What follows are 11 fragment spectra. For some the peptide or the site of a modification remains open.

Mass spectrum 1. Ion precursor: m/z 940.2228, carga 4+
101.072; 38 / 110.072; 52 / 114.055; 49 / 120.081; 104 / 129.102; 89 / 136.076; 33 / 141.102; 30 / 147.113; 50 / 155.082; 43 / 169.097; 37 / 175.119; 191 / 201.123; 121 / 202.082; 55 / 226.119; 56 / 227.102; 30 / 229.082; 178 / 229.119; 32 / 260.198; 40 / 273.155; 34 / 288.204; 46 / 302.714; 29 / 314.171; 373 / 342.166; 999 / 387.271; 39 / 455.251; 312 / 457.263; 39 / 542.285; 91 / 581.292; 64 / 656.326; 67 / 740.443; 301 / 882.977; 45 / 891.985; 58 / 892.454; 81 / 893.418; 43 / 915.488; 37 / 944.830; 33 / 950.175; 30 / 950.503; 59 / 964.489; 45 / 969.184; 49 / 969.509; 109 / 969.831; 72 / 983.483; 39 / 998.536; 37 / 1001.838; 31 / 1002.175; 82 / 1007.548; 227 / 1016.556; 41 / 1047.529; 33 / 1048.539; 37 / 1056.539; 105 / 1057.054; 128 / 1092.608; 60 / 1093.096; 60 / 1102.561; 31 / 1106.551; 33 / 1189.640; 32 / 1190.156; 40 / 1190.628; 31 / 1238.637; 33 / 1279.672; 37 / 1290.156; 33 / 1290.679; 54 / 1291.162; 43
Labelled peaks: 175.12 y(1), 288.20 y(2), 387.27 y(3), 740.44 y(6), 1056.54 y(19)++, 1238.64 y(23)++, 1001.84 y(29)+++, 114.06 b(1), 229.08 b(2), 342.17 b(3), 455.25 b(4), 542.29 b(5), 656.33 b(7), 964.49 b(21)++, 1279.67 y(12)-H3PO4, 1007.55 y(19)-H3PO4++, 1047.53 y(19)-H2O++, 1092.61 y(21)-H3PO4++, 1189.64 y(23)-H3PO4++, 581.29 b(6)-H2O, 314.17 a(3), 141.10 int(PA-CO), 155.08 int(GP), 169.10 int(PA), 201.12 int(LS), 202.08 int(SN), 226.12 int(PQ), 229.12 int(DL), 101.07 imm(Q), 110.07 imm(H), 1002.18 y(29)+++ M+1
Plausible peptides:
1. [+42.0106]-ADLLSGGVGPATSNGHAVPSPRPTVPSQTGS[+79.9663]PQQVIR, moderate
2. [+42.0106]-ADLLSGGVGPATSNGHAVPSPRPTVPSQT[+79.9663]GSPQQVIR, very weak
3. [+42.0106]-ADLLSGGVGPATSNGHAVPSPRPTVPS[+79.9663]QTGSPQQVIR, very weak
Taxon: Neurospora crassa

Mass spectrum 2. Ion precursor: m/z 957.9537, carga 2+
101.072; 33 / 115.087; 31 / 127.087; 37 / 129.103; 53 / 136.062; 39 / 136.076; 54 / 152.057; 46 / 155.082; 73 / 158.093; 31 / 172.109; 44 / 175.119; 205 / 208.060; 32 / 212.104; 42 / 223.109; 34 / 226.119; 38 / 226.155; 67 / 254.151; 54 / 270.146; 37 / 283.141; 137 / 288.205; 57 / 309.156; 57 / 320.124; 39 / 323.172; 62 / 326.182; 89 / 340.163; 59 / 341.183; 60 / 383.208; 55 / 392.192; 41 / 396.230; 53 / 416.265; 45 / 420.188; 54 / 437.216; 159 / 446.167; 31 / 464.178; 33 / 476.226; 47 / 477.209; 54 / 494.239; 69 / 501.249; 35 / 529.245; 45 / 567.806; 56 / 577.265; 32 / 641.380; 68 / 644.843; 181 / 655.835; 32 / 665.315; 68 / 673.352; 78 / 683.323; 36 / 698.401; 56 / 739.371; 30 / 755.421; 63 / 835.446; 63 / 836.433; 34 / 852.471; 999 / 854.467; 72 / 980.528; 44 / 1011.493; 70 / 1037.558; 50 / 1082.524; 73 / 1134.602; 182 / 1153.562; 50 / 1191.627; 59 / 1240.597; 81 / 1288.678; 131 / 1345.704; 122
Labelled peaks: 175.12 y(1), 288.21 y(2), 416.27 y(3), 641.38 y(5), 698.40 y(6), 755.42 y(7), 852.47 y(8), 980.53 y(9), 1037.56 y(10), 1134.60 y(11), 567.81 y(11)++, 1191.63 y(12), 1288.68 y(13), 644.84 y(13)++, 1345.70 y(14), 673.35 y(14)++, 158.09 y(1)-NH3, 835.45 y(8)-NH3, 254.15 b(3)-H2O, 341.18 b(4)-H3PO4, 529.25 b(6)-H3PO4, 683.32 b(8)-H3PO4, 127.09 int(GP-CO), 155.08 int(GP), 212.10 int(GPG), 226.12 int(QP), 283.14 int(PGQ), 309.16 int(GPGP), 340.16 int(GPGQ), 437.22 int(PGPGQ), 494.24 int(PGQPGG), 101.07 imm(Q)
Plausible peptides:
1. ASLS[+79.9663]MGPGPGQPGGPQQIR, moderate
2. AS[+79.9663]LSMGPGPGQPGGPQQIR, very weak
Taxon: Neurospora crassa

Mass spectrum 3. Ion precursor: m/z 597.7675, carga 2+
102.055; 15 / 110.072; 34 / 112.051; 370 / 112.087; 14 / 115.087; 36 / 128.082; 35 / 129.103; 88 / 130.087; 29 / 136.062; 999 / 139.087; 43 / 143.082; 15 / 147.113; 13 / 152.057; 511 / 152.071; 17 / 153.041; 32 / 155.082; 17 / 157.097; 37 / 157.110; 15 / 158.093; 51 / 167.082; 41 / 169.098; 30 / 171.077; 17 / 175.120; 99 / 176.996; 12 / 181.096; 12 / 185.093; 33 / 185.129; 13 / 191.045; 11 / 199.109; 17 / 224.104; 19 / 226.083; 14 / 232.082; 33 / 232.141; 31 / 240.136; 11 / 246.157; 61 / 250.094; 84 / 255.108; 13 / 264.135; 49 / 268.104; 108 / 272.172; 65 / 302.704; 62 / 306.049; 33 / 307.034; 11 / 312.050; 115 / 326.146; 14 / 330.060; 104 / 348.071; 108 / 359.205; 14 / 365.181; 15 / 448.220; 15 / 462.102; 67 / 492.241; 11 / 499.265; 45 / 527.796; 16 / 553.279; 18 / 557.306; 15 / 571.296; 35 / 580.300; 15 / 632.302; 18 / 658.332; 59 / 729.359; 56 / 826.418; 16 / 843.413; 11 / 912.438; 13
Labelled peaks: 175.12 y(1), 571.30 y(5), 658.33 y(6), 729.36 y(7), 365.18 y(7)++, 843.41 y(8), 185.13 b(2), 157.11 y(1)-H2O, 158.09 y(1)-NH3, 553.28 y(5)-H2O, 912.44 y(9)-H3PO4, 492.24 y(10)-H3PO4++, 110.07 imm(H), 112.09 imm(R-NH3)
Plausible peptides:
1. LAS[+79.9663]NASTASHR, strong
Intensity explained: 11%
Bond coverage: 6 of 10
Taxon: Neurospora crassa
Residues the ladder does not order: L1-A2, T7-H10

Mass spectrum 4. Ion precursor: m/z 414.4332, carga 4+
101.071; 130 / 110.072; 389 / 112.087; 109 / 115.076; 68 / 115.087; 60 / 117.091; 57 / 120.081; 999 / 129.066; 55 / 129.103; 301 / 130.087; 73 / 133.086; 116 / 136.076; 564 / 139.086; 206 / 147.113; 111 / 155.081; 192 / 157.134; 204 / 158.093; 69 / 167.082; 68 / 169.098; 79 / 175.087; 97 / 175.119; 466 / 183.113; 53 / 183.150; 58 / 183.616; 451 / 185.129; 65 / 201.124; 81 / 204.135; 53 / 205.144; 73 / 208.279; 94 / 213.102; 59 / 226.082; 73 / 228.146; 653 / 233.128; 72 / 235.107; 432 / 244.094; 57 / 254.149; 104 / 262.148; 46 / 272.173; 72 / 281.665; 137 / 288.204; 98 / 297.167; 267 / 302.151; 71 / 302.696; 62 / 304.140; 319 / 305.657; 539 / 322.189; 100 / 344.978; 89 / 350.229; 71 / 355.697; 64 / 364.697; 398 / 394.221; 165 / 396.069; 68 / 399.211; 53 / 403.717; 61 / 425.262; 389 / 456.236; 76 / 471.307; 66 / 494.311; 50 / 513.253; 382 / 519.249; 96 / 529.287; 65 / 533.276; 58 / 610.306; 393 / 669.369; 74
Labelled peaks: 175.12 y(1), 262.15 y(2), 399.21 y(3), 456.24 y(4), 513.25 y(5), 610.31 y(6), 305.66 y(6)++, 228.15 b(2), 158.09 y(1)-NH3, 297.17 b(3)-H3PO4, 394.22 b(4)-H3PO4, 155.08 int(PG), 244.09 int(QD), 302.15 int(FPG), 101.07 imm(Q), 110.07 imm(H), 112.09 imm(R-NH3), 120.08 imm(F), 136.08 imm(Y)
Plausible peptides:
1. RAS[+79.9663]PYQDFPGGHSR, very strong
Intensity explained: 51%
Bond coverage: 7 of 13
Taxon: Neurospora crassa
Residues the ladder does not order: R1-A2, S3-F8

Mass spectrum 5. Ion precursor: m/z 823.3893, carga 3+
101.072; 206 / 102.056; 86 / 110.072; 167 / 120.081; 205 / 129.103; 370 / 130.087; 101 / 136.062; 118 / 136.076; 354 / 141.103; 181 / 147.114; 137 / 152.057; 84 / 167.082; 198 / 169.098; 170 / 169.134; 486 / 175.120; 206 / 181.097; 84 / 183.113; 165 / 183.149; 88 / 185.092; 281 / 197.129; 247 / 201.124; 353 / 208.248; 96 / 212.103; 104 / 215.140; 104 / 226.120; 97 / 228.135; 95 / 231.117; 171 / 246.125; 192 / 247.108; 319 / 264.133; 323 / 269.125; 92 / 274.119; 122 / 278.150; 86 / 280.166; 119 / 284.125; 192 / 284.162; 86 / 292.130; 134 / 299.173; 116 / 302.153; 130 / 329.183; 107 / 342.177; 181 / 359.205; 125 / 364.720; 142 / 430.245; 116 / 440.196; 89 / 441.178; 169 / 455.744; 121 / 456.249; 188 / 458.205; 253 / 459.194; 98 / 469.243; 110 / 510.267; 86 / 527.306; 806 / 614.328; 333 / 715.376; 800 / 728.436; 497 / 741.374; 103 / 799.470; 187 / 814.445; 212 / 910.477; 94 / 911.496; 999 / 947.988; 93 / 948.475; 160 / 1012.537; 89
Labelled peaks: 175.12 y(1), 359.21 y(3), 430.25 y(4), 614.33 y(6), 715.38 y(7), 814.45 y(8), 911.50 y(9), 456.25 y(9)++, 1012.54 y(10), 947.99 y(18)++, 292.13 b(2), 342.18 y(3)-NH3, 510.27 y(5)-NH3, 274.12 b(2)-H2O, 101.07 a(1), 264.13 a(2), 110.07 imm(H), 120.08 imm(F), 136.08 imm(Y)
Plausible peptides:
1. QYTT[+79.9663]PPHTFTTTTPVTSPAPSR, moderate
2. QYT[+79.9663]TPPHTFTTTTPVTSPAPSR, very weak
Taxon: Neurospora crassa

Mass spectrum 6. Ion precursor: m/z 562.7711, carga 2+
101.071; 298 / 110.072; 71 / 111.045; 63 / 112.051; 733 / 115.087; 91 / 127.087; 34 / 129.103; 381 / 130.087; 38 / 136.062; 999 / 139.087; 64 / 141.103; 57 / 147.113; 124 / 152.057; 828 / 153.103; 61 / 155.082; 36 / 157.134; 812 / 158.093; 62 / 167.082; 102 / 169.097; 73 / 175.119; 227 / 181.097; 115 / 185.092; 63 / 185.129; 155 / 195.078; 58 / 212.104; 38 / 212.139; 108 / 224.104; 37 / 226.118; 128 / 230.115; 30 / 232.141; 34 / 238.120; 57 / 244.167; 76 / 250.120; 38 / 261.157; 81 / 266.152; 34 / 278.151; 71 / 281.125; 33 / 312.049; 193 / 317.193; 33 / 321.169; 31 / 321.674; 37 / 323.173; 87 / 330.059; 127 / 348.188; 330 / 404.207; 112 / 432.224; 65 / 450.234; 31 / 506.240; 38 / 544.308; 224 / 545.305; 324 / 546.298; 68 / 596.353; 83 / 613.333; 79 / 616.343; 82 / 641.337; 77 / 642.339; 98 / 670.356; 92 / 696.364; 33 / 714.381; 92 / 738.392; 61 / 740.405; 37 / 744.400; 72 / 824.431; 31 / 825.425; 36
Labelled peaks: 147.11 y(1), 261.16 y(2), 348.19 y(3), 544.31 y(5), 185.13 b(2), 129.10 y(1)-H2O, 130.09 y(1)-NH3, 613.33 y(6)-H3PO4, 714.38 y(7)-H3PO4, 157.13 a(2), 101.07 imm(Q)
Plausible peptides:
1. AIQTS[+79.9663]PVSNK, moderate
2. AIQT[+79.9663]SPVSNK, very weak
Taxon: Neurospora crassa

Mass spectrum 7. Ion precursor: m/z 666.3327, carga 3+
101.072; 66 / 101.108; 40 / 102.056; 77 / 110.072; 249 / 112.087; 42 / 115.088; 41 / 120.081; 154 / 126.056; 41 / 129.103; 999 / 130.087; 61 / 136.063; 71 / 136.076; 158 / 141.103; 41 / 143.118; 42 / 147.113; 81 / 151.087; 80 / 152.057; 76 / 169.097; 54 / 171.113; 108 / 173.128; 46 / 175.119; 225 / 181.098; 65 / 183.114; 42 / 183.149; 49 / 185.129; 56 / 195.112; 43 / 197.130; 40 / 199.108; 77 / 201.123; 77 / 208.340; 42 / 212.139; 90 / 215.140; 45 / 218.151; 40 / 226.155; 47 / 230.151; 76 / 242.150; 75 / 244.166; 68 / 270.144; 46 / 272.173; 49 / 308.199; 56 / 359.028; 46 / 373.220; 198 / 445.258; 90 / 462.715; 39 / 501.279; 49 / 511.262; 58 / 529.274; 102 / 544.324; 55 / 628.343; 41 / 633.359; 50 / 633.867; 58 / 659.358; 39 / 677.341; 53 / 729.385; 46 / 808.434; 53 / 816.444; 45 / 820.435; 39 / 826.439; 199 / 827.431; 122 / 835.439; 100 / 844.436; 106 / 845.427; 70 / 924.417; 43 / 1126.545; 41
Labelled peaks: 175.12 y(1), 373.22 y(3), 924.42 y(8), 462.72 y(8)++, 230.15 b(2), 529.27 y(5)-H3PO4, 628.34 y(6)-H3PO4, 729.39 y(7)-H3PO4, 826.44 y(8)-H3PO4, 1126.55 y(11)-H3PO4, 835.44 y(16)-H3PO4++, 212.14 b(2)-H2O, 101.11 a(1), 308.20 int(PPI), 445.26 int(PPIH), 544.32 int(PPIHV), 102.06 imm(E), 110.07 imm(H), 112.09 imm(R-NH3)
Plausible peptides:
1. KTPPIHVNGEPTVS[+79.9663]SPTR, weak
2. KTPPIHVNGEPTVSS[+79.9663]PTR, weak
Taxon: Neurospora crassa

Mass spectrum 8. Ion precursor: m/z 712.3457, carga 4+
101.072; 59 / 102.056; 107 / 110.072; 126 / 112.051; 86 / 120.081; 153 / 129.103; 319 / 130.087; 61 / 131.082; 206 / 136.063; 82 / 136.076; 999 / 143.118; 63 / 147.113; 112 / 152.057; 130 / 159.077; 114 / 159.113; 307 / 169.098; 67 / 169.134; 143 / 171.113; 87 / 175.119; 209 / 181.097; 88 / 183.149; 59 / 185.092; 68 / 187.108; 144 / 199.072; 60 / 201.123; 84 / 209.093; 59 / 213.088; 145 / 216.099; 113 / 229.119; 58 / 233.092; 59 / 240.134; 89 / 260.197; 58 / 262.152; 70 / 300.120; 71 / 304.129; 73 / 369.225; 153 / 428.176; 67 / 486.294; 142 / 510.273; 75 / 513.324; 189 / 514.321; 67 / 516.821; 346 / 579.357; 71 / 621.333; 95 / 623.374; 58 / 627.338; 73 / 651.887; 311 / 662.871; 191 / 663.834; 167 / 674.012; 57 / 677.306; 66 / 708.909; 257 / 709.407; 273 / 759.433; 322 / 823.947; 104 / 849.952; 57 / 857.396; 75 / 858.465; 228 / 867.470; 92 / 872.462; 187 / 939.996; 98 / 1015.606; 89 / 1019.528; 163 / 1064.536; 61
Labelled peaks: 175.12 y(1), 369.23 y(3), 1019.53 y(10), 510.27 y(10)++, 677.31 b(5), 857.40 b(7)-H3PO4, 101.07 imm(Q), 102.06 imm(E), 110.07 imm(H)
Plausible peptides:
1. IRT[+79.9663]PEPT[+79.9663]PVPTLVHEPPAAGQEPPR, weak
2. IRT[+79.9663]PEPTPVPT[+79.9663]LVHEPPAAGQEPPR, very weak

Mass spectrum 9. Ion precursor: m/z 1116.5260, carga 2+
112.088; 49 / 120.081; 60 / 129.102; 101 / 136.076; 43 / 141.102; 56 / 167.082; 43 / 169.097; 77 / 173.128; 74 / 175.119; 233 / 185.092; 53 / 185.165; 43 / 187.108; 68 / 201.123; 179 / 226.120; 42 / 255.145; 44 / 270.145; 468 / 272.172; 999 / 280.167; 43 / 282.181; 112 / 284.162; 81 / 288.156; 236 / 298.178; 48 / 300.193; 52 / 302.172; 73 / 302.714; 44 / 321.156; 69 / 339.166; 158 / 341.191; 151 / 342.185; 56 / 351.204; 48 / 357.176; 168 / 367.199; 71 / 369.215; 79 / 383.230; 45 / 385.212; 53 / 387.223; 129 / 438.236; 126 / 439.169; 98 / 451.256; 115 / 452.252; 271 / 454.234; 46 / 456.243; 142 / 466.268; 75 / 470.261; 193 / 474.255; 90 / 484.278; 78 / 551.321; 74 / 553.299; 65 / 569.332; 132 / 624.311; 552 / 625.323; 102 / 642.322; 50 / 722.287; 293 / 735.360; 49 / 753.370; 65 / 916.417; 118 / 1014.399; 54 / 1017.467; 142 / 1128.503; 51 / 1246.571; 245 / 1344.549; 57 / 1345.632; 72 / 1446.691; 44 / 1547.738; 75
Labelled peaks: 175.12 y(1), 272.17 y(2), 439.17 y(3), 722.29 y(6), 1014.40 y(8), 1344.55 y(11), 288.16 b(3), 387.22 b(4), 474.26 b(5), 255.15 y(2)-NH3, 341.19 y(3)-H3PO4, 624.31 y(6)-H3PO4, 916.42 y(8)-H3PO4, 1017.47 y(9)-H3PO4, 1246.57 y(11)-H3PO4, 1345.63 y(12)-H3PO4, 1446.69 y(13)-H3PO4, 1547.74 y(14)-H3PO4, 270.15 b(3)-H2O, 369.22 b(4)-H2O, 456.24 b(5)-H2O, 569.33 b(6)-H2O, 141.10 int(PA-CO), 169.10 int(PA), 173.13 int(SI-CO), 187.11 int(VS), 201.12 int(SI), 282.18 int(SIV-H2O), 284.16 int(SIT-H2O), 300.19 int(SIV), 302.17 int(SIT), 112.09 imm(R-NH3), 136.08 imm(Y)
Plausible peptides:
1. SSIVSITTVTQTYEPADS[+79.9663]PR, very strong
Intensity explained: 68%
Bond coverage: 9 of 19
Taxon: Neurospora crassa
Residues the ladder does not order: S1-I3, I6-V9, T10-T12, Y13-E14, P15-D17

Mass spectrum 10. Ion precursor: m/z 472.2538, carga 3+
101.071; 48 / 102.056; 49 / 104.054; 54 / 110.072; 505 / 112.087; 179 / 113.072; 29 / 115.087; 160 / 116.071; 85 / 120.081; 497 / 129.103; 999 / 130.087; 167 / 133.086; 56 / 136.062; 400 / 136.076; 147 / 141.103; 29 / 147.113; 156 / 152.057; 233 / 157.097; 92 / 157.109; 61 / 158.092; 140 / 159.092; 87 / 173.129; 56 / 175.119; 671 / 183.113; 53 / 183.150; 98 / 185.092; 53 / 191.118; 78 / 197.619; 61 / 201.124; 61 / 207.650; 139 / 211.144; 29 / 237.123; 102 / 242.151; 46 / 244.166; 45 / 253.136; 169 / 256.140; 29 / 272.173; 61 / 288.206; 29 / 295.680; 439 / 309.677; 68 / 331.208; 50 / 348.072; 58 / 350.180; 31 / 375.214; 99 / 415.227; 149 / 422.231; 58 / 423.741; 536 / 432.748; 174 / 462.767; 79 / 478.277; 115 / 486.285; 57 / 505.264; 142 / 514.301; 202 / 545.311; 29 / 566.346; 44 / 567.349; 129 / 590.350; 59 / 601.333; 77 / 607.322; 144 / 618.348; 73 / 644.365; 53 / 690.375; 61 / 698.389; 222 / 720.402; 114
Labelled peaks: 175.12 y(1), 331.21 y(3), 478.28 y(4), 607.32 y(5), 720.40 y(6), 157.11 y(1)-H2O, 158.09 y(1)-NH3, 545.31 y(10)-H3PO4++, 211.14 b(2)-NH3, 141.10 b(3)-H2O++, 102.06 imm(E), 112.09 imm(R-NH3), 120.08 imm(F)
Plausible peptides:
1. VKAS[+79.9663]TKLEFVGR, weak
2. VKAST[+79.9663]KLEFVGR, weak
Taxon: Neurospora crassa

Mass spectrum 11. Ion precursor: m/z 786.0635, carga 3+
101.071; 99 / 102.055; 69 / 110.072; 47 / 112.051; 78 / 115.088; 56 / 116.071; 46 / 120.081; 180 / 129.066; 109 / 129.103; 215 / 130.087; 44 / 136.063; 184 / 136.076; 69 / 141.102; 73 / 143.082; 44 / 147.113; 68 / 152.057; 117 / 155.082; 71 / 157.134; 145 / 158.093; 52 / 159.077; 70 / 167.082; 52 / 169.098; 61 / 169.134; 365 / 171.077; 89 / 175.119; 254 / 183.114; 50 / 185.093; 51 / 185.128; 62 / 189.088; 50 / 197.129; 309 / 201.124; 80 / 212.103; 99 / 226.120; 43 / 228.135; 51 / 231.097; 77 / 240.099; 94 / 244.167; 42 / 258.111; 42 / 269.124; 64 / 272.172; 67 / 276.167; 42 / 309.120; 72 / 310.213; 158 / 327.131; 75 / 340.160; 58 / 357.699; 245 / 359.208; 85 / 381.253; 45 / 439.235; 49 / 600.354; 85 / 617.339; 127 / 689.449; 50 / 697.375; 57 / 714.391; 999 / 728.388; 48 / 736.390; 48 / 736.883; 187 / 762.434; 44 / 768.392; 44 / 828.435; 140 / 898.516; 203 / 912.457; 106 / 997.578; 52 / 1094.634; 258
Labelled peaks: 175.12 y(1), 276.17 y(2), 617.34 y(6), 714.39 y(7), 357.70 y(7)++, 898.52 y(9), 997.58 y(10), 1094.63 y(11), 158.09 y(1)-NH3, 212.10 int(PGG), 226.12 int(APG), 310.21 int(PVL), 340.16 int(PGGQ), 381.25 int(PVLA), 101.07 imm(Q)
Plausible peptides:
1. KTSLSTTTSSST[+79.9663]PVLAPGGQVTR, very weak
2. KTSLSTTTSSS[+79.9663]TPVLAPGGQVTR, very weak
3. KTSLS[+79.9663]TTTSSSTPVLAPGGQVTR, very weak
4. KTS[+79.9663]LSTTTSSSTPVLAPGGQVTR, very weak

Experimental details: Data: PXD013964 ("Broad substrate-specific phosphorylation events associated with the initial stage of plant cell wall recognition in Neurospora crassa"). The sample was taken from Neurospora crassa. The study asks how Neurospora crassa changes protein phosphorylation in the first minutes after sensing plant cell wall-related sugars. Sucrose-grown wild-type mycelium was starved briefly, then shifted for 2 min to D-galacturonic acid plus L-rhamnose, D-glucose, D-xylose, cellobiose or glucomannodextrins, or kept for 1 h without carbon, with 4 biological replicates. Global proteome and IMAC-enriched phosphoproteome were measured label-free. The proteins underwent trypsin digestion. MS/MS acquired on Q Exactive.